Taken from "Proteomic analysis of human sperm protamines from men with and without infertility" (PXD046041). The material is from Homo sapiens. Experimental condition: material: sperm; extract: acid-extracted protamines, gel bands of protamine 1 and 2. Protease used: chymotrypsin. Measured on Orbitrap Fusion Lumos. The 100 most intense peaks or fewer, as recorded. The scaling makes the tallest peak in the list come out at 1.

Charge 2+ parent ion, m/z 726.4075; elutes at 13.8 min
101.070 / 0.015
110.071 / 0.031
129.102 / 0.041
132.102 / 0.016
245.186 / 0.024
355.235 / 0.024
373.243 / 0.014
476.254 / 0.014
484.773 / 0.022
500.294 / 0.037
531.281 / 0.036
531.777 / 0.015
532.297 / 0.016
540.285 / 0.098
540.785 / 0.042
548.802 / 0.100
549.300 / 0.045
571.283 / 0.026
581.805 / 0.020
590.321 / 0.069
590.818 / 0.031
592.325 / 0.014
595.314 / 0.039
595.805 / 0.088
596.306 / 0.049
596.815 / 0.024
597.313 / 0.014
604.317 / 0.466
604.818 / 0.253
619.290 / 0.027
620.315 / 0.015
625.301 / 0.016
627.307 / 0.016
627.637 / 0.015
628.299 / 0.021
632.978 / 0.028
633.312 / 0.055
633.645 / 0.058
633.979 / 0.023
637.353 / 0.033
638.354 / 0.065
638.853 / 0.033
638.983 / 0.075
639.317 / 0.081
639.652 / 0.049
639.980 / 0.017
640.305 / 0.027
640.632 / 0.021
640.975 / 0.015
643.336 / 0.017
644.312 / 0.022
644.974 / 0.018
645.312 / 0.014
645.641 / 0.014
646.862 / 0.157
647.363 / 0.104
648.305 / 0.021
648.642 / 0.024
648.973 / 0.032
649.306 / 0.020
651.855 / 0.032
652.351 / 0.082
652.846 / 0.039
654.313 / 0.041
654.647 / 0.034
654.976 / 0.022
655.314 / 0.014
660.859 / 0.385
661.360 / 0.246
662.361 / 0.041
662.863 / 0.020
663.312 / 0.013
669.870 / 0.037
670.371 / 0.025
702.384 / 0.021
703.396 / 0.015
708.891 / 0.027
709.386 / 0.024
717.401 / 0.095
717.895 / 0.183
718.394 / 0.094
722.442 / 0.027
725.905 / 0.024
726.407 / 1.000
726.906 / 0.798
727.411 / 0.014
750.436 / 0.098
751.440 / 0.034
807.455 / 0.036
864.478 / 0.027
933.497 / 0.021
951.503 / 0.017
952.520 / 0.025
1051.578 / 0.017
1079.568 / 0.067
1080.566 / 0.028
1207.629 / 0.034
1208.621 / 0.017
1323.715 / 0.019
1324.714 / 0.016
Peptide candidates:
* KSQRHLGGSQQLL | 0.99
Modifications: none
Molecular formula: C61H106N22O19
Calculated monoisotopic mass: 1450.8005 Da
Error: -0.0 ppm
Matched intensity: 71%
Bonds covered: 10 of 12
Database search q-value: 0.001
Organism: Homo sapiens
Termini: one end was not made by the enzyme
Order not fixed by the main ion series: S2-R4
Matched peaks: {"726.407": "prec++", "726.906": "prec++ isotope", "604.317": "b11++", "660.859": "b12++", "604.818": "b11++ isotope", "661.360": "b12++ isotope", "717.895": "prec-NH3++", "540.285": "b10++", "750.436": "b6", "717.401": "prec-H2O++", "718.394": "prec-NH3++ isotope", "595.805": "b11-NH3++", "652.351": "b12-NH3++", "1079.568": "b10", "596.306": "b11-NH3++ isotope", "540.785": "b10++ isotope", "595.314": "b11-H2O++", "500.294": "b4", "531.281": "b10-H2O++", "807.455": "b7", "1207.629": "b11", "751.440": "b6 isotope", "637.353": "b5", "651.855": "b12-H2O++", "110.071": "imm(H)", "1080.566": "b10 isotope", "722.442": "a6", "864.478": "b8", "952.520": "y9", "355.235": "y3-H2O", "245.186": "y2", "933.497": "b9-H2O", "702.384": "y7", "1323.715": "y12", "1051.578": "a10", "951.503": "b9", "132.102": "y1", "1324.714": "y12 isotope", "531.777": "b10-NH3++", "101.070": "imm(Q)", "620.315": "b5-NH3", "373.243": "y3", "476.254": "b9++", "727.411": "prec++ 2nd isotope"}